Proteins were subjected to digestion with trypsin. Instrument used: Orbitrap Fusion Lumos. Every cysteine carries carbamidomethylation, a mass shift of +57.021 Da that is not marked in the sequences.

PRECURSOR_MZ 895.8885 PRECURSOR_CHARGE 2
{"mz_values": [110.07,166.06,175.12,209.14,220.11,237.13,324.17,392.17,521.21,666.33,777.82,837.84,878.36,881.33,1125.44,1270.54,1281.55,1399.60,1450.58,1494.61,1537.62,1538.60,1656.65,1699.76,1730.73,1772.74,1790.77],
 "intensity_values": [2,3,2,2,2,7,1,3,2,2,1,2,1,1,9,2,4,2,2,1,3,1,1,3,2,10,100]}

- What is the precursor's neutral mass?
  Multiplying (m/z − 1.00728) by 2 gives a neutral mass of 1789.762 Da.

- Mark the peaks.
  y1 +R (175.12) | y3 +CG (392.17) | y4 +E (521.21) | y7 +ACE (881.33) | y9 +PF (1125.44) | y10 +R (1281.55) | y13²⁺ +SGE (777.82) | b2 +VH (237.13) | b3 +S (324.17) | b6 +GER (666.33) | b11 (1270.54) | b12 +E (1399.60) | y12-NH3 (1450.58) | y13-NH3 (1537.62) | y14-NH3²⁺ (837.84) | a2 (209.14) | p (1790.77) | immonium H (110.07)

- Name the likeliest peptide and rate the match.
  VHSGERPFACEECGR
Probability correct: 0.99